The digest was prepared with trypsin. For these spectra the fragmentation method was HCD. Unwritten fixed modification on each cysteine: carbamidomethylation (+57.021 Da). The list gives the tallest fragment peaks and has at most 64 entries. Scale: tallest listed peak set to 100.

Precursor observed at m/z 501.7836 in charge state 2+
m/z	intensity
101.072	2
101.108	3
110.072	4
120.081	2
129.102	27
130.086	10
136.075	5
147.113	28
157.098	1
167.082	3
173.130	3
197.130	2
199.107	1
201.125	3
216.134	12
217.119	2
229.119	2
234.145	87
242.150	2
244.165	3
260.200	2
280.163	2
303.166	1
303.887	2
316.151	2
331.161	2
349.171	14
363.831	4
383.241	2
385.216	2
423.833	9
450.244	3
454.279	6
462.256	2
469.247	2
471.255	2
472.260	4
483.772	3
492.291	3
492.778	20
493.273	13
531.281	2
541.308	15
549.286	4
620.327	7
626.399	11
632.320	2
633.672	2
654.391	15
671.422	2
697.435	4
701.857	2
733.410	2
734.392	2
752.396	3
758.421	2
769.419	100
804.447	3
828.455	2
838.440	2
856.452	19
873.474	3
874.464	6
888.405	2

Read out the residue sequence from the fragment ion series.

Since the precursor at m/z 501.7836 has charge 2+, its neutral mass is 1001.553 Da.

y-ion series, C-terminus onward, starting at 19.018 (water plus a proton):
y1 147.113: +128.095 = K
y2 234.145: +87.032 = S
y3 349.171: +115.026 = D
y4 462.256: +113.085 = L/I
y5 549.286: +87.030 = S
y6 620.327: +71.041 = A
y7 733.410: +113.083 = L/I
y8 804.447: +71.037 = A
Taking the last y ion from MH+ leaves 198.11 = a gap (could be P + T, in either order)

b ladder, read from the N-terminal end, beginning with a proton (1.007):
b? 383.241: +382.234 = a gap that this step does not resolve
b? 454.279: +71.038 = A
b? 541.308: +87.029 = S
b? 654.391: +113.083 = L/I
b? 769.419: +115.028 = D
b? 856.452: +87.033 = S
Final b -> MH+ less water: 128.10 = K

Sequence with mass gaps: [198.11]ALASLDSK. Read L as L or I.

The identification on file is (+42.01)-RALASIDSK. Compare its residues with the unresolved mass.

The gap of 198.11 is (+42.01)-R, calculated 198.112.
Calculated mass 1001.551 Da; observed 1001.553 Da.

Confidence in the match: 0.99
Peak annotations: 101.108 imm(K); 129.102 y1-H2O; 130.086 y1-NH3; 147.113 y1; 173.130 int SI-CO; 201.125 int SI; 216.134 y2-H2O; 217.119 y2-NH3; 229.119 int ID; 234.145 y2; 316.151 int SID; 331.161 y3-H2O; 349.171 y3; 383.241 b3; 385.216 b7²⁺; 454.279 b4; 462.256 y4; 492.778 precursor-H2O²⁺; 493.273 precursor-NH3²⁺; 531.281 y5-H2O; 541.308 b5; 549.286 y5; 620.327 y6; 626.399 a6; 654.391 b6; 733.410 y7; 752.396 b7-NH3; 769.419 b7; 804.447 y8; 828.455 a8; 838.440 b8-H2O; 856.452 b8